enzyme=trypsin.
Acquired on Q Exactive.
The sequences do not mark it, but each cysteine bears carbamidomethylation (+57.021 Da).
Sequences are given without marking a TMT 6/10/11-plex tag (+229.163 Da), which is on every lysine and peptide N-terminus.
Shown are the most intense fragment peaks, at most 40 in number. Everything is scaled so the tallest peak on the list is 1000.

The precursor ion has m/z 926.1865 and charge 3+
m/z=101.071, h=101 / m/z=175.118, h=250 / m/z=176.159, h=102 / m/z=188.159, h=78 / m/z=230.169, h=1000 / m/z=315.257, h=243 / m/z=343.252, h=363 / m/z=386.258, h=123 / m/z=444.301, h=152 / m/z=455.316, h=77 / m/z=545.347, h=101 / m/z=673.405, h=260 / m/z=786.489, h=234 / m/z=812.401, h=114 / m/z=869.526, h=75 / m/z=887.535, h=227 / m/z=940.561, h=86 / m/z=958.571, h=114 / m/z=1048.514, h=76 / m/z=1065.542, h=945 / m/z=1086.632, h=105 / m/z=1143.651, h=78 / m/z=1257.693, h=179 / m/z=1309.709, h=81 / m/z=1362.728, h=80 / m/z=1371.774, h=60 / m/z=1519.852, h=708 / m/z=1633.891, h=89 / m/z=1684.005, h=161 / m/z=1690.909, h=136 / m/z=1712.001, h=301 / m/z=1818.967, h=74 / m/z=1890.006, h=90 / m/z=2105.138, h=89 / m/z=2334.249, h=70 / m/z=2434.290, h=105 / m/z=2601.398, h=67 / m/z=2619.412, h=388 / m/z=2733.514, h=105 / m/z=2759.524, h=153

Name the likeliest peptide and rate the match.
1. ITTQLTAQGNPKPGVAFQQYR	secure, 99%

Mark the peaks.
{"175.12": "y1", "812.40": "y6", "1065.54": "y9", "1519.85": "y11", "1633.89": "y12", "1690.91": "y13", "1818.97": "y14", "1890.01": "y15", "2434.29": "y20", "343.25": "b1", "444.30": "b2", "545.35": "b3", "673.41": "b4", "786.49": "b5", "887.54": "b6", "958.57": "b7", "1086.63": "b8", "1143.65": "b9", "1257.69": "b10", "1712.00": "b12", "1048.51": "y9-NH3", "869.53": "b6-H2O", "940.56": "b7-H2O", "315.26": "a1", "1684.01": "a12", "455.32": "int PK", "101.07": "imm. Q", "230.17": "tag ion"}

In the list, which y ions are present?
y1, y6, y9, y11, y12, y13, y14, y15 and y20.